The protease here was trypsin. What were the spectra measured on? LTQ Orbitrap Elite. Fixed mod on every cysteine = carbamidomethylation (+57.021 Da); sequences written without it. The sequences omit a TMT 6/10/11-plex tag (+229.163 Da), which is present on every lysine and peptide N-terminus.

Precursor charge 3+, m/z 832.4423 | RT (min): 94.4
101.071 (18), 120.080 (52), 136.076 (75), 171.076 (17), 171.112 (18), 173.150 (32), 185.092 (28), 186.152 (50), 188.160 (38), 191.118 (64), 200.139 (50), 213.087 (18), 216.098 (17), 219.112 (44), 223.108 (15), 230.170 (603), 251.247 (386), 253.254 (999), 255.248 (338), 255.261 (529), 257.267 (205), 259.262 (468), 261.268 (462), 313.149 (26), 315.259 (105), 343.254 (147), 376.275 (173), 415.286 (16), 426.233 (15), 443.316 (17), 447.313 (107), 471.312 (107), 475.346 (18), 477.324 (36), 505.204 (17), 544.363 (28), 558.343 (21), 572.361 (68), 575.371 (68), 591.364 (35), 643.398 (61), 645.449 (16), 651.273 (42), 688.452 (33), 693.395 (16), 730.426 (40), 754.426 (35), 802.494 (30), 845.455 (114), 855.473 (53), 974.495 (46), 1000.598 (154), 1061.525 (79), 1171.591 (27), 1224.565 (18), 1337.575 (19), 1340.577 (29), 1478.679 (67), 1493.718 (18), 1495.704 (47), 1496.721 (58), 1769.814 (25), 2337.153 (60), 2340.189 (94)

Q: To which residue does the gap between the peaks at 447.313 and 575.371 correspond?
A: That is a gap of 128.058, so it matches glutamine (Q) (residue mass 128.059).

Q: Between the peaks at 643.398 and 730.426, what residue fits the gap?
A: Gap 87.028: serine (S), residue mass 87.032.

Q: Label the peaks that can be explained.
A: 376.28 y(1) +K, 447.31 y(2) +A, 575.37 y(3) +Q, 688.45 y(4) +L, 802.49 y(5) +N, 1000.60 y(7) +PT, 343.25 b(1) +L, 471.31 b(2) +Q, 572.36 b(3) +T, 643.40 b(4) +A, 730.43 b(5) +S, 845.46 b(6) +D, 974.50 b(7) +E, 1061.53 b(8) +S, 1495.70 b(11) +YRD, 558.34 y(3)-NH3, 1478.68 b(11)-NH3, 315.26 a(1), 443.32 a(2), 544.36 a(3), 313.15 int. PTN, 426.23 int. PTNL, 101.07 immonium Q, 136.08 immonium Y, 230.17 cleaved tag

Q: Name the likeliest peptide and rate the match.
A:
- LQTASDESYRDPTNLQAK: near certain

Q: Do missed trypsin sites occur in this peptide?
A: 1 left uncut: after R10.

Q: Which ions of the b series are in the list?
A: b1, b2, b3, b4, b5, b6, b7, b8 and b11.

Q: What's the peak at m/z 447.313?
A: Peak m/z 447.313 -> y(2): the last 2 residues (AK), charge 1+.

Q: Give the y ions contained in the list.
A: y1, y2, y3, y4, y5 and y7.